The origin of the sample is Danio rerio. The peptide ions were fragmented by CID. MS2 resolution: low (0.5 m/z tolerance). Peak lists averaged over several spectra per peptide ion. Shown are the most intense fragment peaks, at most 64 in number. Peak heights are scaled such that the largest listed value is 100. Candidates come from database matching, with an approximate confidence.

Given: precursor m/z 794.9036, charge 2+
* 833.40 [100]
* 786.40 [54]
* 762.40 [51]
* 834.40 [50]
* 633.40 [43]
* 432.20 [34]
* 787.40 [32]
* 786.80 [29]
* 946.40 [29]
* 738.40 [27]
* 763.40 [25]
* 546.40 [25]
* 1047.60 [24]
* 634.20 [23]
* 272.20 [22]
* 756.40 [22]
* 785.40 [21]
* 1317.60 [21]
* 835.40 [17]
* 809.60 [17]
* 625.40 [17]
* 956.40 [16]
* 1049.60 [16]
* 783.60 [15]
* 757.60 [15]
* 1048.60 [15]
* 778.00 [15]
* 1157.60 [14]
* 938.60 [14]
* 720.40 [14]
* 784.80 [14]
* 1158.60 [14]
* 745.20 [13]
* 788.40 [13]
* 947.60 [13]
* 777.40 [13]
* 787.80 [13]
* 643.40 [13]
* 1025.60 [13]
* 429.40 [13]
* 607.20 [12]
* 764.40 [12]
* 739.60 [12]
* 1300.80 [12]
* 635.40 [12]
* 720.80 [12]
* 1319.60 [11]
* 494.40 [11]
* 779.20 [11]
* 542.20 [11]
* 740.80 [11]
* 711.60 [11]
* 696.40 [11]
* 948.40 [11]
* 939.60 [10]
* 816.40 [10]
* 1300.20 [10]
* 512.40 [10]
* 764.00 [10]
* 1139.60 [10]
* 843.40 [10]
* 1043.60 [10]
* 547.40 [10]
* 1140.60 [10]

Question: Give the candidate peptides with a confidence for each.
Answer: LLSDITIAESNC[Carbamidomethyl]PR
Confidence in the match: very strong, 99%

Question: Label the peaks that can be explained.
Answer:
272.20,y2
429.40,b4
432.20,y3
542.20,b5
546.40,y4
547.40,y4 M+1
625.40,b6-H2O
633.40,y5
643.40,b6
738.40,b7-H2O or y13 2+
756.40,b7
762.40,y6
763.40,y6 M+1
809.60,b8-H2O
816.40,y7-NH3
833.40,y7
834.40,y7 M+1
938.60,b9-H2O
939.60,b9-H2O M+1
946.40,y8
947.60,y8 M+1
956.40,b9
1025.60,b10-H2O
1043.60,b10
1047.60,y9
1048.60,y9 M+1
1139.60,b11-H2O
1157.60,b11
1317.60,b12